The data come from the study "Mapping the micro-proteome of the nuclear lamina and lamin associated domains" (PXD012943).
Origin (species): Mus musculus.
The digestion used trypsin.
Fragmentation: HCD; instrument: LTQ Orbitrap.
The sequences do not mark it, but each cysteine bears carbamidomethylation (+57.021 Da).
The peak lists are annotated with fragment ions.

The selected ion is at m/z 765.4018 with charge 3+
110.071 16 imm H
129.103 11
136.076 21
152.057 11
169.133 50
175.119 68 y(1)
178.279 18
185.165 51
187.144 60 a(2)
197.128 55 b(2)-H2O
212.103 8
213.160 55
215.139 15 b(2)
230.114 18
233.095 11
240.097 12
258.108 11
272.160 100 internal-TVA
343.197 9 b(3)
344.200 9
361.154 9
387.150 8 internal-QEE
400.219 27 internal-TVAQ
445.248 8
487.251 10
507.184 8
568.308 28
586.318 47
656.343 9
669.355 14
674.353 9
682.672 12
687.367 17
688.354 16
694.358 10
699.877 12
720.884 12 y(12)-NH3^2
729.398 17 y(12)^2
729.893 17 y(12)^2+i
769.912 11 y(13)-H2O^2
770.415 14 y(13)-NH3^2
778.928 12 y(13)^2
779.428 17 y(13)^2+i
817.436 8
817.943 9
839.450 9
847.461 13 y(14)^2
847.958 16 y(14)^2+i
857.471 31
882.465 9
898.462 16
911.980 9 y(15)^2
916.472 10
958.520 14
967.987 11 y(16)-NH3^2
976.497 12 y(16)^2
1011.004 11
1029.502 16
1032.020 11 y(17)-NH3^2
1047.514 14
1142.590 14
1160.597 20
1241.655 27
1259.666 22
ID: TLQEEHVTVAQLREEAERR, secure
Elemental formula: C95H160N32O34
Calculated monoisotopic mass: 2293.1775 Da
Error: +2.7 ppm
Intensity explained: 42%
Backbone bonds with an ion: 7 of 18
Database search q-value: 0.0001
Organism: Mus musculus
Precursor neutral mass: 2293.184 Da
Order not shown by the fragments: T1-L2, T8-R18